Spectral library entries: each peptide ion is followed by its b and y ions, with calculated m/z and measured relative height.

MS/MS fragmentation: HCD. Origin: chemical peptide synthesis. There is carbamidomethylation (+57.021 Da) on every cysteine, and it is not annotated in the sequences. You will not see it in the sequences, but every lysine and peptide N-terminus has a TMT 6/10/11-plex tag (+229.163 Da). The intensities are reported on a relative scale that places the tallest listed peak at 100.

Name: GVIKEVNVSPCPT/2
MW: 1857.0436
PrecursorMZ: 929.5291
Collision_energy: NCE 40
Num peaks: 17
217.118 64 y2+
287.192 12 b1+
377.149 11 y3+
386.260 25 b2+
474.202 4 y4+
499.344 18 b3+
542.860 23 b6++
599.882 100 b7++
649.416 26 b8++
692.932 21 b9++
741.458 2 b10++
856.602 14 b4+
985.645 24 b5+
1084.713 10 b6+
1198.756 27 b7+
1297.824 6 b8+
1384.856 4 b9+

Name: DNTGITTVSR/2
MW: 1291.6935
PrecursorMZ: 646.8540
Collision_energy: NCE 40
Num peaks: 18
175.119 100 y1+
262.151 19 y2+
345.197 64 b1+
361.219 11 y3+
459.240 19 b2+
462.267 9 y4+
560.288 15 b3+
563.315 11 y5+
617.309 60 b4+
676.399 2 y6+
730.393 30 b5+
733.420 11 y7+
831.441 13 b6+
834.468 6 y8+
932.489 13 b7+
948.511 28 y9+
1031.557 4 b8+
1118.589 6 b9+

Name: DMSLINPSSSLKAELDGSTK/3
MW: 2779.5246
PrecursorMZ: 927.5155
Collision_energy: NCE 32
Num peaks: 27
345.197 31 b1+
376.276 23 y1+
476.238 14 b2+
477.323 11 y2+
563.270 19 b3+
621.377 100 y4+
676.354 36 b4+
703.916 21 y9++
736.404 24 y5+
760.458 11 y10++
789.438 50 b5+
803.974 8 y11++
847.490 13 y12++
849.488 36 y6+
866.489 43 b12++
891.006 13 y13++
902.008 21 b13++
903.481 76 b6+
939.533 91 y14++
966.529 29 b14++
978.531 19 y7+
996.554 64 y15++
1049.568 25 y8+
1053.096 21 y16++
1080.585 92 b16++
1109.638 15 y17++
1218.675 17 y19++